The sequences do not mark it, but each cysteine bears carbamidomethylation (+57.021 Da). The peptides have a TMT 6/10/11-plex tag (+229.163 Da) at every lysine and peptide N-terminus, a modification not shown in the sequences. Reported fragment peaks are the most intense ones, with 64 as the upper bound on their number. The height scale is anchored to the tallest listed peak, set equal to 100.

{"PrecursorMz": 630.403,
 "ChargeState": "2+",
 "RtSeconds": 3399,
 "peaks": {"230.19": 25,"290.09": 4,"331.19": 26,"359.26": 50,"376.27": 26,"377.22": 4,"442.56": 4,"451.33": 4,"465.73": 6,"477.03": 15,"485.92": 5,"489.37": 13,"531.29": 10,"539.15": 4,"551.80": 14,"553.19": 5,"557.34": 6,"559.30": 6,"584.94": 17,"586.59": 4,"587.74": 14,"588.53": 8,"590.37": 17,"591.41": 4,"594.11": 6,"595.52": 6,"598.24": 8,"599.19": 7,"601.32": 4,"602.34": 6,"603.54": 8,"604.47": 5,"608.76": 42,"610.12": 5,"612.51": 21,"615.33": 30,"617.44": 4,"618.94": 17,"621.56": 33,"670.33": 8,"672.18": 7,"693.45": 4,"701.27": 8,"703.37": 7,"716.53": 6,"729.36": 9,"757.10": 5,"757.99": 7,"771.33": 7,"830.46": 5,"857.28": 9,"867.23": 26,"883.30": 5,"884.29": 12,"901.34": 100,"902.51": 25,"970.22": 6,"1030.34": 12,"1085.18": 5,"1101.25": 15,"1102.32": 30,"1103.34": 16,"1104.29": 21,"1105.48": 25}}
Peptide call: EPTLTLK (65%) or EPTLTIK (30%)
The sequence fits with Ile and with Leu.
Precursor neutral mass: 1258.791 Da
Peak identities for the first candidate:
a1: 331.19
b1: 359.26
y1: 376.27
y1 13C: 377.22
y6^2+: 451.33
y2: 489.37
b3-H2O: 539.15
b3: 557.34
y3: 590.37
y3 13C: 591.41
parent-H2O^2+: 621.56
b4: 670.33
y4: 703.37
b5: 771.33
y6: 901.34
y6 13C: 902.51

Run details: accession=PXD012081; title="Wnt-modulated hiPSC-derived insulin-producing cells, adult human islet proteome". Organism of origin: Homo sapiens. Recorded for this sample: run type: fraction series; material: hiPSC-derived pancreatic endocrine cells and adult pancreatic islets (mixed in TMT pool); extract: basic pH reversed-phase peptide fraction. Cleavage enzyme: trypsin. Fragmentation by CID; spectra measured on Orbitrap Fusion. Fragments were measured at unit resolution, so match them within 0.5 m/z.